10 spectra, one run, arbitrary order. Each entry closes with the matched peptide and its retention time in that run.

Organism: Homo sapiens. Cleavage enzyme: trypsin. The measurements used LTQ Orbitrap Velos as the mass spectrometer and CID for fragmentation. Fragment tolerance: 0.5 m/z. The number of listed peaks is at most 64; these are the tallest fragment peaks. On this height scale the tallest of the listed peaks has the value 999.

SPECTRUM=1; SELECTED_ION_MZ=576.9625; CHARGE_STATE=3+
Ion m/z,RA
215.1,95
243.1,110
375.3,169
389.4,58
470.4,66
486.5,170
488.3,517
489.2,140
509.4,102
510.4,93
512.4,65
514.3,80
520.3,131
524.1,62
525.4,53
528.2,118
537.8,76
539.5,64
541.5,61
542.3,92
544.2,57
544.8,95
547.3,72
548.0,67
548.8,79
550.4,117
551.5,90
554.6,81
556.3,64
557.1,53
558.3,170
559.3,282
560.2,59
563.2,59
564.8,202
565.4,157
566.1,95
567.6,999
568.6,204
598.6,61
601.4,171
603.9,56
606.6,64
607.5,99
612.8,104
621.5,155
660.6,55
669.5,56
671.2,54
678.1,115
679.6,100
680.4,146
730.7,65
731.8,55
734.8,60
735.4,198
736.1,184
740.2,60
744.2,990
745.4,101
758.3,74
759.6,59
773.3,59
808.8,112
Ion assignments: y12^2+ (744.2), y4 (488.3), b9^2+ (564.8), y5 (601.4), y8^2+ (486.5), y3 (375.3), b10^2+ (621.5), y4 isotope (489.2), b11^2+ (678.1), y13^2+ (808.8), b2 (243.1), y11^2+ (679.6), a2 (215.1), b6 (758.3), y4-H2O (470.4)
Sequence: LEEEQEKNQLLAER
Chance of being right: 0.99
Other candidates: nothing close
Elution time: 38.4 minutes

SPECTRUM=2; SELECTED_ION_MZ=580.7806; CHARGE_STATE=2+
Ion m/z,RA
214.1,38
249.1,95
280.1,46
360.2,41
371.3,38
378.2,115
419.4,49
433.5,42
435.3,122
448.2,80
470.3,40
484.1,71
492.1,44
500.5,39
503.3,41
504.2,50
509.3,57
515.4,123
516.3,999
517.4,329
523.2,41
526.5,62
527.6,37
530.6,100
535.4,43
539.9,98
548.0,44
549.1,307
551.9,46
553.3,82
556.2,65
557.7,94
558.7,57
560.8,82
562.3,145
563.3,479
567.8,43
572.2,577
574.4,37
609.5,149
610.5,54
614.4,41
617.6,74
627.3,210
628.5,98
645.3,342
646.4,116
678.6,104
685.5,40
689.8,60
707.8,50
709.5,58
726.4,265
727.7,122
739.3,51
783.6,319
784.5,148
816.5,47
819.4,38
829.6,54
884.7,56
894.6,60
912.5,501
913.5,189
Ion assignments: y5 (516.3), prec-H2O^2+ (572.2), y9 (912.5), b6 (645.3), y5 isotope (517.4), y8 (783.6), y7 (726.4), b6-H2O (627.3), y9 isotope (913.5), y8 isotope (784.5), b4 (435.3), b6 isotope (646.4), b3 (378.2), y10^2+ (530.6), b2 (249.1), y9-H2O (894.6), y7-NH3 (709.5), a5 (504.2), y4 (419.4), b3-H2O (360.2)
Sequence: TM[Oxidation]EGPLPSNAK
Chance of being right: 0.99
Other candidates: nothing close
Elution time: 33.8 minutes

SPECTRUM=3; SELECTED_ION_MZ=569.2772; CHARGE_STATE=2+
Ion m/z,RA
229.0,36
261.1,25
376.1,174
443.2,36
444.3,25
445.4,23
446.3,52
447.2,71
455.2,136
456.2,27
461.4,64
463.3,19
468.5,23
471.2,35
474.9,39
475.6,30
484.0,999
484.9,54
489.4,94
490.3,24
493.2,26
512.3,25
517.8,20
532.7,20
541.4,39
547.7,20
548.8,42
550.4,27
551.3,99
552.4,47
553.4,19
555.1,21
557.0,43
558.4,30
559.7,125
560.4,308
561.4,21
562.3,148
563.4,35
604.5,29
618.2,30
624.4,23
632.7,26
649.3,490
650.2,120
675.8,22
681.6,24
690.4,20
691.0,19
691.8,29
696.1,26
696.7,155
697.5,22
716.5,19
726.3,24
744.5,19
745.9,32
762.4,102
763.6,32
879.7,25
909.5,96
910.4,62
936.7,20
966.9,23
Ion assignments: y6 (649.3), prec-H2O^2+ (560.4), y3 or b3 (376.1), y5 (562.3), y8^2+ (455.2), y6 isotope (650.2), y7 or b7 (762.4), y8 (909.5), b4 (489.4), y4 (447.2), a4 (461.4), y8 isotope (910.4), y5 isotope (563.4), b5-H2O (558.4), b4 isotope (490.3)
Sequence: LDFLSDANSR
Chance of being right: 0.99
Other candidates: nothing close
Elution time: 50.5 minutes

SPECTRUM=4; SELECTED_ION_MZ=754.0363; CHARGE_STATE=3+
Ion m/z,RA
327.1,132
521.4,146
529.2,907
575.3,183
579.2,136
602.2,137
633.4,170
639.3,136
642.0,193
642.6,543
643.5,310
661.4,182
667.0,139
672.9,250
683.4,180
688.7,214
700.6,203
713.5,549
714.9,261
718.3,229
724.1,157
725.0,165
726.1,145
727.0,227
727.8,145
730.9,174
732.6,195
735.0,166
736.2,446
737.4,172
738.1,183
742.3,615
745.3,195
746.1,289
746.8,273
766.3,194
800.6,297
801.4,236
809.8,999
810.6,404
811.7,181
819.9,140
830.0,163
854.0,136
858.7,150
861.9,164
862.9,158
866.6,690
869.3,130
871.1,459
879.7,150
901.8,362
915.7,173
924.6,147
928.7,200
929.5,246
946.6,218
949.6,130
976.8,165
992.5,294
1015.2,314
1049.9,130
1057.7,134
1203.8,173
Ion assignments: b16^2+ (809.8), y5 (529.2), b17^2+ (866.6), y7 (713.5), y6 (642.6), y15^2+ (800.6), y13^2+ (700.6), y9 (928.7), b7 (661.4), y17^2+ (879.7), b13^2+ (667.0), b12^2+ (602.2), y11^2+ (579.2), y10 or b21^2+ (1057.7)
Sequence: GSEQTTGAENEVETNALPVVSK
Chance of being right: 0.99
Other candidates: nothing close
Elution time: 49.6 minutes

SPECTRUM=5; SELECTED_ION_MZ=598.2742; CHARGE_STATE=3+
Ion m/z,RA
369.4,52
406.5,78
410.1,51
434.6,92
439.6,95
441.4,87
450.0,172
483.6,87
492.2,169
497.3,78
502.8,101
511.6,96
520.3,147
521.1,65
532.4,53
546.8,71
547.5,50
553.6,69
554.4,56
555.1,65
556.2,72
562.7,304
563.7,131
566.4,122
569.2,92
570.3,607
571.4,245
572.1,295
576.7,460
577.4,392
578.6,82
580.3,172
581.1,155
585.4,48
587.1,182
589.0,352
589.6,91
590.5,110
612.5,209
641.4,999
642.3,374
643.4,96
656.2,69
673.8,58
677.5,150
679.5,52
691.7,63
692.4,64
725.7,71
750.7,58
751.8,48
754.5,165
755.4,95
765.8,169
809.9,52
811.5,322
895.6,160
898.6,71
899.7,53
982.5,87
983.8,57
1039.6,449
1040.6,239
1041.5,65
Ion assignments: y5 (641.4), y4 (570.3), b10^2+ (576.7), b9 (1039.6), y5 isotope (642.3), y7 (811.5), y4 isotope (571.4), b9 isotope (1040.6), b11^2+ (612.5), y8^2+ (450.0), y6 (754.5), b7 (895.6), b9^2+ or b4-H2O (520.3), y6 isotope (755.4), b8 (982.5), y3 or y8-NH3^2+ (441.4), y7^2+ (406.5), y8 (898.6), y12^2+ (692.4), y8 isotope (899.7), b3 (410.1)
Sequence: M[Oxidation]DFKEDLSGIAEM[Oxidation]FK
Chance of being right: 0.99
Other candidates: nothing close
Elution time: 60.8 minutes

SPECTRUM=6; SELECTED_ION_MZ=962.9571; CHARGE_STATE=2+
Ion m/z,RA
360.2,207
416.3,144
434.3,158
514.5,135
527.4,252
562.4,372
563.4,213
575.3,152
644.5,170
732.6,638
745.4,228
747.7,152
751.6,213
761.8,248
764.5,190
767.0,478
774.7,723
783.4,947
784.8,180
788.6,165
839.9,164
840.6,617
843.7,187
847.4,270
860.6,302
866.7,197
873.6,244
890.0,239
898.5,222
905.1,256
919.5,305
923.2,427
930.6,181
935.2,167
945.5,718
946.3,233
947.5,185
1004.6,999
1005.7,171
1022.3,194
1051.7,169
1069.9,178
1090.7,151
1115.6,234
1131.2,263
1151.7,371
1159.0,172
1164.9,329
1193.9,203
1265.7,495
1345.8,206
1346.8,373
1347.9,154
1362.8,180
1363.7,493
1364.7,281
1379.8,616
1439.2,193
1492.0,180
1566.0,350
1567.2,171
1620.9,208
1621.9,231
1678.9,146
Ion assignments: y10 (1004.6), y14^2+ (783.4), b6 or y14-H2O^2+ (774.7), y7 (732.6), y13 (1379.8), y12 (1265.7), b12 (1363.7), y5 (562.4), y11 (1151.7), y14 (1566.0), y8 (860.6), b12 isotope (1364.7), b14 isotope (1621.9), b14 (1620.9), b3 (360.2), b12-H2O (1345.8), y9-NH3 (930.6), b13 (1492.0), y13-NH3 (1362.8), y10 isotope (1005.7), y4 (434.3), y15 (1678.9), y4-H2O (416.3)
Sequence: VFIWNNM[Oxidation]GSQGIQETGK
Chance of being right: 0.99
Other candidates: nothing close
Elution time: 54.2 minutes

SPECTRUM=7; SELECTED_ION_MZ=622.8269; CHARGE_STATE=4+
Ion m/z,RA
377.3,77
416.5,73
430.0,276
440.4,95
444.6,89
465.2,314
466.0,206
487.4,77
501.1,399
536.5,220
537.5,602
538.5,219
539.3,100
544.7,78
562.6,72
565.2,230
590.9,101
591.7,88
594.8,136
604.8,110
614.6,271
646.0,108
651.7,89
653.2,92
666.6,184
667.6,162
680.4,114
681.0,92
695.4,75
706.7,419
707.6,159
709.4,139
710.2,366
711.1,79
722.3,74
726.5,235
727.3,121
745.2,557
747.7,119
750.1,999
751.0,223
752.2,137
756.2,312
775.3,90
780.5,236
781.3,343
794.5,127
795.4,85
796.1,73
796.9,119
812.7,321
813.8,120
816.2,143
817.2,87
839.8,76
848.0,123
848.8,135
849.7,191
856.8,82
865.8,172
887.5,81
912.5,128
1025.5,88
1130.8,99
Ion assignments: y23^3+ (750.1), y5 (537.5), y15^2+ (745.2), b15^2+ (706.7), b10^2+ (501.1), b17^2+ (812.7), b9^2+ (465.2), b16^2+ (756.2), b8^2+ (430.0), y16^2+ (780.5), b12^2+ (565.2), y5 isotope (538.5), y6 (666.6), y8 (865.8), y17^2+ (816.2), b19^2+ or b9-NH3 (912.5), y7 (794.5), b18^2+ (848.0), y4 (440.4), y13^2+ (681.0), y7 isotope (795.4), y17^3+ (544.7), b12^3+ (377.3), b5-NH3 (562.6)
Sequence: LQAHEAAHAAAGPGEVLAKEPPAPR
Chance of being right: 0.99
Other candidates: nothing close
Elution time: 39.7 minutes

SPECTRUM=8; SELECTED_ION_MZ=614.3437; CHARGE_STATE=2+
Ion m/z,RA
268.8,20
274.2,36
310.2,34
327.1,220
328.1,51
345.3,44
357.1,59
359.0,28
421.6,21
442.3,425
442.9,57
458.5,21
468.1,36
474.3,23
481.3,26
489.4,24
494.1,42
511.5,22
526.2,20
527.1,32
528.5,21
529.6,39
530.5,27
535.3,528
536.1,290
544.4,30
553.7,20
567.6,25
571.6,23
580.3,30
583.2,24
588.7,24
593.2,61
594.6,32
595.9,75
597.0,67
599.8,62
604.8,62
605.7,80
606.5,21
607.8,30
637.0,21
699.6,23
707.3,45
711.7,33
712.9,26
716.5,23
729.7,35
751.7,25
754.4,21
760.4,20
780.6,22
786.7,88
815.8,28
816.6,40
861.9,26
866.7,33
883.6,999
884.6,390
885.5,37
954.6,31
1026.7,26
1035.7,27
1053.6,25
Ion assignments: y9 (883.6), y10^2+ (535.3), b4 (442.3), y9 isotope (884.6), b3-H2O (327.1), y8 (786.7), y5 (529.6), y2 (274.2), y7-H2O (711.7), b10 (954.6), b11-H2O (1035.7), b5-H2O (481.3), b11 (1053.6), b7 (699.6), y5-H2O (511.5), y4 (458.5)
Sequence: ASWPGLSALAVR
Chance of being right: 0.99
Other candidates: nothing close
Elution time: 65.6 minutes

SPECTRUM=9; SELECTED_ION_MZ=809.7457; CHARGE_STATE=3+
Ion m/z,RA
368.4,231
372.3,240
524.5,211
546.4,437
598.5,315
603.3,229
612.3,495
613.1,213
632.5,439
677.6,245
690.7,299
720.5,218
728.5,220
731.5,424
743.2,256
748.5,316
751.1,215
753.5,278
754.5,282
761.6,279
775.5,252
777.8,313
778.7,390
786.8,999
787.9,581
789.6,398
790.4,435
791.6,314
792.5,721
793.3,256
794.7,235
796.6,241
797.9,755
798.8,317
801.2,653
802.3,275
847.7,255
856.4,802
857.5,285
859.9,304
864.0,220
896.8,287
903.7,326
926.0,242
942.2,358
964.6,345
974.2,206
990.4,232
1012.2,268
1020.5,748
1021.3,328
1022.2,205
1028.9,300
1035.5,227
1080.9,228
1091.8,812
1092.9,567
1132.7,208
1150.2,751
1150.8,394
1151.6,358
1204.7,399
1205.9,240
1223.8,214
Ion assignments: y15^2+ (786.8), y10 (1091.8), b7 (856.4), y21^2+ (1150.2), y10 isotope (1092.9), b11^2+ (612.3), y5 (632.5), b5 (546.4), y6 (731.5), y11 (1204.7), y8 (903.7), y16^2+ (859.9), y19^2+ (1028.9), b7 isotope (857.5), y11 isotope (1205.9), b3 (372.3), y11^2+ or b11-H2O^2+ (603.3), b11 (1223.8)
Sequence: KNESSYFPGNVLTSTAVKDQNK
Chance of being right: 0.90
Other candidates: nothing close
Elution time: 50.2 minutes

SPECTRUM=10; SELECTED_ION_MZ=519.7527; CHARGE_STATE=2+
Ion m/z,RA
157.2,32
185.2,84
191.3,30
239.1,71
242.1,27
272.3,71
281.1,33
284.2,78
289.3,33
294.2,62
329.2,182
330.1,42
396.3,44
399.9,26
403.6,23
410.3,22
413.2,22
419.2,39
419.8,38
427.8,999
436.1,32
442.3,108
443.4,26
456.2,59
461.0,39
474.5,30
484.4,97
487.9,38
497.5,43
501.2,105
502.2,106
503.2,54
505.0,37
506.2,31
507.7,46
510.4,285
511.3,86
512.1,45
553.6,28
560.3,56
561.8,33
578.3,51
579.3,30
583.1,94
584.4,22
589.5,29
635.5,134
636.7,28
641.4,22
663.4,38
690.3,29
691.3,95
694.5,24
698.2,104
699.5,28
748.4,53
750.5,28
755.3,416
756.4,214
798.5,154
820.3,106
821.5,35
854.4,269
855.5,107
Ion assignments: y7^2+ (427.8), y6 (755.3), y7 (854.4), y6 isotope (756.4), y7 isotope (855.5), y5 (698.2), y8^2+ (484.4), y4 (583.1), b2 (185.2), b3 (284.2), b5 (456.2), y2 (289.3), y3 (436.1)
Sequence: ALVGDFM[Oxidation]NR
Chance of being right: 0.99
Other candidates: nothing close
Elution time: 43.6 minutes